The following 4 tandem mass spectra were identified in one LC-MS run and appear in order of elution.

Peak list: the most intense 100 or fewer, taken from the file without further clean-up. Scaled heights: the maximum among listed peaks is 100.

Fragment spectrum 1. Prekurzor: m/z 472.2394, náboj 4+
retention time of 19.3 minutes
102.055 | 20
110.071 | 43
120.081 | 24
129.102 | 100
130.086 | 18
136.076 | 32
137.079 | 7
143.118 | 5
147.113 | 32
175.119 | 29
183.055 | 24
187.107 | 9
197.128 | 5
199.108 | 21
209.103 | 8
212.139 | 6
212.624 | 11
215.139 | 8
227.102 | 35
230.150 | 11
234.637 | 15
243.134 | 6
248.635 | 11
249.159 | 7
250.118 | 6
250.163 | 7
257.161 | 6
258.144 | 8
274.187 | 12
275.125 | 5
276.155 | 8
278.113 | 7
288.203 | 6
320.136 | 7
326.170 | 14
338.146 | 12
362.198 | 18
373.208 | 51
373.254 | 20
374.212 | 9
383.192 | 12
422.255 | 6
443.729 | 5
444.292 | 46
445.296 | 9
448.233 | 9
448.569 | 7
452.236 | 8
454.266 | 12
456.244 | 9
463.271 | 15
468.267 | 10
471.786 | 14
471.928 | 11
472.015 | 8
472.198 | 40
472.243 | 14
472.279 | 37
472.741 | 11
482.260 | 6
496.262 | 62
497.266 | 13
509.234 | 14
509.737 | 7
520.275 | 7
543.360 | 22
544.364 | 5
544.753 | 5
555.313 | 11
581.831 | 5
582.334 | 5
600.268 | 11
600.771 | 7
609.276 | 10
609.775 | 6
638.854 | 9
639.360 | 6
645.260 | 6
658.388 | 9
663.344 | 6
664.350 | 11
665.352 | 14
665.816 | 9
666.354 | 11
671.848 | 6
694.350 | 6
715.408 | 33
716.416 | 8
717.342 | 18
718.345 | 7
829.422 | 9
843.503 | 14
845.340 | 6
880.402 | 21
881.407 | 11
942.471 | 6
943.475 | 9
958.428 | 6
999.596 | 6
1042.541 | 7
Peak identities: 147.113 y1 +K; 276.155 y2 +E; 373.208 y3 +P; 187.107 y3^2; 717.342 y7; 880.402 y8 +Y; 509.234 y9^2 +H; 544.753 y10^2 +A; 609.276 y11^2 +E; 665.816 y12^2 +L; 230.150 b2 +TK; 456.244 b4 +PE; 555.313 b5 +V; 129.102 y1-H2O; 130.086 y1-NH3; 258.144 y2-H2O; 600.268 y11-H2O^2; 212.139 b2-H2O; 320.136 internal EAH-H2O; 326.170 internal PEV; 338.146 internal EAH; 454.266 internal KPEV; 102.055 imm(E); 110.071 imm(H); 136.076 imm(Y); 137.079 imm(Y) iso1; 374.212 y3 iso1; 509.737 y9^2 iso1; 600.771 y11-H2O^2 iso1; 609.775 y11^2 iso1; 718.345 y7 iso1; 881.407 y8 iso1
Rank 1: TKPEVLEAHYGSAEPEK via the M+1 peak
Probability: 99%
Modified residues: none
From protein: Filamin-A-interacting protein 1 (FILIP1, Q7Z7B0)
Residues: 106-122
Observed mass: 1884.928 Da (M+1 peak)

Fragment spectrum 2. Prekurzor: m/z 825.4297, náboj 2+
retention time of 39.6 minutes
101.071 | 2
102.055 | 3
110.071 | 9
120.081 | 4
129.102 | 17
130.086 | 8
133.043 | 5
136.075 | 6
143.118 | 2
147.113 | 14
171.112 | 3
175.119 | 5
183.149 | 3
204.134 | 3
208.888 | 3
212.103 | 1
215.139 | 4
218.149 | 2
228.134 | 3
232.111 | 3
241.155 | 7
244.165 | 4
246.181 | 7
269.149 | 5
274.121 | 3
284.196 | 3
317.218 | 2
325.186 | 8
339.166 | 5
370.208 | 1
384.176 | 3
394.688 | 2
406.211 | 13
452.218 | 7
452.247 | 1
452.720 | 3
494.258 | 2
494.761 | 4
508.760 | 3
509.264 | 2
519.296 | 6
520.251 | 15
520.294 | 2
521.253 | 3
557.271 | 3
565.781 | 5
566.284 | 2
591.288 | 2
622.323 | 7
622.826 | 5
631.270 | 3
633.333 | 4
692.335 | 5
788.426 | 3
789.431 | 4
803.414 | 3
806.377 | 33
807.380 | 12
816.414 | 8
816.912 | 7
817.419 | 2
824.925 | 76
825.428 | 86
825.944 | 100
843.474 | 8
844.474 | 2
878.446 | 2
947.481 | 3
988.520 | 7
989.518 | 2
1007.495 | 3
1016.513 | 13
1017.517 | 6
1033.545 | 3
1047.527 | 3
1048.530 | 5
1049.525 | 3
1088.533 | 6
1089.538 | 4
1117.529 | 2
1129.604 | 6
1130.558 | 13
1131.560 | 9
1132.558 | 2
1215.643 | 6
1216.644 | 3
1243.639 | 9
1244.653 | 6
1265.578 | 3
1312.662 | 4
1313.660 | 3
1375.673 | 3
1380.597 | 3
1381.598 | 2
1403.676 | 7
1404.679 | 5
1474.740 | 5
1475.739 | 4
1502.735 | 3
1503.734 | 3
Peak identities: 147.113 y1 +K; 246.181 y2 +V; 406.211 y3 +C(cam); 519.296 y4 +L; 633.333 y5 +N; 843.474 y7 +PL; 1129.604 y10 +ATN; 520.251 b4; 591.288 b5 +A; 692.335 b6 +T; 806.377 b7 +N; 452.218 b8^2 +P; 1016.513 b9 +L; 508.760 b9^2; 1130.558 b10 +N; 565.781 b10^2; 1243.639 b11 +L; 622.323 b11^2; 1403.676 b12 +C(cam); 1502.735 b13 +V; 129.102 y1-H2O; 130.086 y1-NH3; 1474.740 y13-H2O; 394.688 b7-H2O^2; 557.271 b10-NH3^2; 988.520 a9; 1215.643 a11; 1375.673 a12; 816.414 parent-NH3^2; 824.925 parent^2; 212.103 internal NP; 228.134 internal LN; 274.121 internal LC(cam); 325.186 internal NPL; 120.081 imm(F); 133.043 imm(C(cam)); 452.720 b8^2 iso1; 509.264 b9^2 iso1; 520.294 y4 iso1; 521.253 b4 iso1; 566.284 b10^2 iso1; 622.826 b11^2 iso1; 807.380 b7 iso1; 816.912 parent-NH3^2 iso1; 817.419 parent-NH3^2 iso2; 825.428 parent^2 iso1; 844.474 y7 iso1; 989.518 a9 iso1; 1017.517 b9 iso1; 1131.560 b10 iso1; 1132.558 b10 iso2; 1216.644 a11 iso1; 1404.679 b12 iso1; 1475.739 y13-H2O iso1; 1503.734 b13 iso1
Rank 1: RTFDATNPLNLC(cam)VK via the M+1 peak
Probability: 99%
Modified residues: carbamidomethylation on C12
From protein: Serine/threonine-protein kinase Nek9 (NEK9, Q8TD19)
Residues: 249-262
Observed mass: 1648.845 Da (M+1 peak)

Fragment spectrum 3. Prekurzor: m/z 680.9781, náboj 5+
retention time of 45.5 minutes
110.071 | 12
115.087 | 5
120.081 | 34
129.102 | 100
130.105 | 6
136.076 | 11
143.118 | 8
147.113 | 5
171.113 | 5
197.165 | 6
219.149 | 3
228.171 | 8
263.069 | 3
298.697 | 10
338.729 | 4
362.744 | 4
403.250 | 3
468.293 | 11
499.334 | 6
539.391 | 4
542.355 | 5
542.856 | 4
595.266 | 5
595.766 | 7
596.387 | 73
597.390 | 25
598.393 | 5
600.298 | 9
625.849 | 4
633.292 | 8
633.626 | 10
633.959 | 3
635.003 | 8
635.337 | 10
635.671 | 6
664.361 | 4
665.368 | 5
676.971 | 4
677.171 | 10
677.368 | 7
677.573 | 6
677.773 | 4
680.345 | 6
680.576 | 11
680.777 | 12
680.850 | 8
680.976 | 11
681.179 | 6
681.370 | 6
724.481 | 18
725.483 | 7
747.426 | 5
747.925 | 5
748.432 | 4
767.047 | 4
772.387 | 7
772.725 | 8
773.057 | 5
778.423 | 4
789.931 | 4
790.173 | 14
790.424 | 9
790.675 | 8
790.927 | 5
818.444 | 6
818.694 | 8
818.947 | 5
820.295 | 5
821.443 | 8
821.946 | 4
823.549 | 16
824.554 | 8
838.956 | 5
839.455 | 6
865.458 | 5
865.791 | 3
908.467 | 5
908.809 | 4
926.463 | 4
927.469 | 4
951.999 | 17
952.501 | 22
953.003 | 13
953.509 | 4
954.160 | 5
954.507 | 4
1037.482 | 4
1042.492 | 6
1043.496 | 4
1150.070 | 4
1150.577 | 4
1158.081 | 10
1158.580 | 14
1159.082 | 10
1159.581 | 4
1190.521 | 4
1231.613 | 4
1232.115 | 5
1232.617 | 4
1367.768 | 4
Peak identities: 147.113 y1 +K; 499.334 y4 +PVR; 596.387 y5 +P; 298.697 y5^2; 724.481 y6 +K; 362.744 y6^2; 823.549 y7 +V; 542.355 y9^2 +FI; 838.956 y14^2; 951.999 y16^2 +PE; 635.003 y16^3; 539.391 b5; 338.729 b6^2 +H; 403.250 b7^2 +E; 1367.768 b12; 954.507 b17^2; 1158.081 b20^2 +YED; 772.387 b20^3; 1231.613 b21^2 +F; 129.102 y1-H2O; 625.849 b11-H2O^2; 676.971 parent-NH3^5; 228.171 internal VK; 110.071 imm(H); 120.081 imm(F); 136.076 imm(Y); 130.105 y1-H2O iso1; 542.856 y9^2 iso1; 597.390 y5 iso1; 598.393 y5 iso2; 635.337 y16^3 iso1; 635.671 y16^3 iso2; 677.171 parent-NH3^5 iso1; 677.368 parent-NH3^5 iso2; 677.573 parent-NH3^5 iso3; 725.483 y6 iso1; 772.725 b20^3 iso1; 773.057 b20^3 iso2; 824.554 y7 iso1; 839.455 y14^2 iso1; 952.501 y16^2 iso1; 953.003 y16^2 iso2; 953.509 y16^2 iso3; 1158.580 b20^2 iso1; 1159.082 b20^2 iso2; 1159.581 b20^2 iso3; 1232.115 b21^2 iso1; 1232.617 b21^2 iso2
Rank 1: KIAILHENFTTVKPEDAYEDFIVKPPVRK via the M+3 peak
Probability: 99%
Modified residues: none
From protein: Cytoplasmic dynein 1 light intermediate chain 2 (DYNC1LI2, O43237)
Residues: 319-347
Observed mass: 3399.854 Da (M+3 peak)

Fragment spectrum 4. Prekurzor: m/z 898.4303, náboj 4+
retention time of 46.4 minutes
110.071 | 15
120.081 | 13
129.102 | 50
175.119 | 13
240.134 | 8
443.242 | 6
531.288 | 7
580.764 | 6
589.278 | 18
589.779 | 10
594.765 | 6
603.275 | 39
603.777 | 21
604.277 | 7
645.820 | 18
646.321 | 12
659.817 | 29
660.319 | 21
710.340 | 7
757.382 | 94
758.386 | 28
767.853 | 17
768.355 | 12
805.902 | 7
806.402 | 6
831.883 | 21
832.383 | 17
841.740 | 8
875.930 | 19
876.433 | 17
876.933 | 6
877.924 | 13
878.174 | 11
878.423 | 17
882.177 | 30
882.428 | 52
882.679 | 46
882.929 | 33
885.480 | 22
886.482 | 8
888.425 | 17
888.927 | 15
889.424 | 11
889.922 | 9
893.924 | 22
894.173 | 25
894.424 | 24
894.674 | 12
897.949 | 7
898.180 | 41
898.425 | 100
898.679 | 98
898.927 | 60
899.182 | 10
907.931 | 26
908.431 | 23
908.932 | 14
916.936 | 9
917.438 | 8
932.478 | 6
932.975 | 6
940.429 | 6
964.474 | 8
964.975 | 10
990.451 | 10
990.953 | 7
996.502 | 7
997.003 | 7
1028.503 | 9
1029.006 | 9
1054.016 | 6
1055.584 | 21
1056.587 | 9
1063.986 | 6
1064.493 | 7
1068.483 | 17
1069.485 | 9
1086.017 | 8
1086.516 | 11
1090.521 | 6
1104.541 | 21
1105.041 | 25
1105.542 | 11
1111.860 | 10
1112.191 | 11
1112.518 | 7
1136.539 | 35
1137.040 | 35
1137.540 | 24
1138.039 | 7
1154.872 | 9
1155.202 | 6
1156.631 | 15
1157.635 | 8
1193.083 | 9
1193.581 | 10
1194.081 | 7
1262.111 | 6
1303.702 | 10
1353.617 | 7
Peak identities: 175.119 y1 +R; 531.288 y4 +QVE; 757.382 y6 +PE; 885.480 y7 +K; 443.242 y7^2; 1055.584 y9 +GL; 1156.631 y10 +T; 1303.702 y11 +F; 805.902 y13^2 +FC(cam); 907.931 y15^2 +GM(ox); 964.474 y16^2 +I; 1028.503 y17^2 +Q; 1086.017 y18^2 +D; 1136.539 y19^2 +T; 1193.083 y20^2 +I; 940.429 b8; 1068.483 b9 +Q; 603.275 b10^2 +H; 659.817 b11^2 +I; 710.340 b12^2 +T; 767.853 b13^2 +D; 831.883 b14^2 +Q; 888.425 b15^2 +I; 916.936 b16^2 +G; 990.451 b17^2 +M(ox); 1063.986 b18^2 +F; 875.930 y15-CH4SO^2; 932.478 y16-CH4SO^2; 996.502 y17-CH4SO^2; 1054.016 y18-CH4SO^2; 1104.541 y19-CH4SO^2; 240.134 b2-H2O; 594.765 b10-NH3^2; 882.177 parent-CH4SO^4; 893.924 parent-NH3^4; 898.180 parent^4; 110.071 imm(H); 120.081 imm(F); 603.777 b10^2 iso1; 604.277 b10^2 iso2; 660.319 b11^2 iso1; 758.386 y6 iso1; 768.355 b13^2 iso1; 806.402 y13^2 iso1; 832.383 b14^2 iso1; 876.433 y15-CH4SO^2 iso1; 876.933 y15-CH4SO^2 iso2; 882.428 parent-CH4SO^4 iso1; 882.679 parent-CH4SO^4 iso2; 882.929 parent-CH4SO^4 iso3; 886.482 y7 iso1; 888.927 b15^2 iso1; 889.424 b15^2 iso2; 889.922 b15^2 iso3; 894.173 parent-NH3^4 iso1; 894.424 parent-NH3^4 iso2; 894.674 parent-NH3^4 iso3; 898.425 parent^4 iso1; 898.679 parent^4 iso2; 898.927 parent^4 iso3; 908.431 y15^2 iso1; 908.932 y15^2 iso2; 917.438 b16^2 iso1; 932.975 y16-CH4SO^2 iso1; 964.975 y16^2 iso1; 990.953 b17^2 iso1; 997.003 y17-CH4SO^2 iso1; 1029.006 y17^2 iso1; 1056.587 y9 iso1; 1064.493 b18^2 iso1; 1069.485 b9 iso1; 1086.516 y18^2 iso1; 1105.041 y19-CH4SO^2 iso1; 1105.542 y19-CH4SO^2 iso2; 1137.040 y19^2 iso1; 1137.540 y19^2 iso2; 1138.039 y19^2 iso3; 1157.635 y10 iso1; 1193.581 y20^2 iso1; 1194.081 y20^2 iso2
Rank 1: KEGSTHNWQHITDQIGM(ox)FC(cam)FTGLKPEQVER via the M+1 peak
Probability: 99%
Modified residues: oxidation on M17 and carbamidomethylation on C19
From protein: Aspartate aminotransferase, mitochondrial (GOT2, P00505)
Residues: 364-393
Observed mass: 3589.692 Da (M+1 peak)

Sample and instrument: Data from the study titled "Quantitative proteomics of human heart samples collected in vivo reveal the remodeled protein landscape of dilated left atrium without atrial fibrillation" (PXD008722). The sample was prepared from Homo sapiens. Conditions of this sample: material: right atrium biopsy; clinical group: mitral valve regurgitation; fraction: 5. The digestion used trypsin. The spectra come from Q Exactive, and fragmentation was by HCD.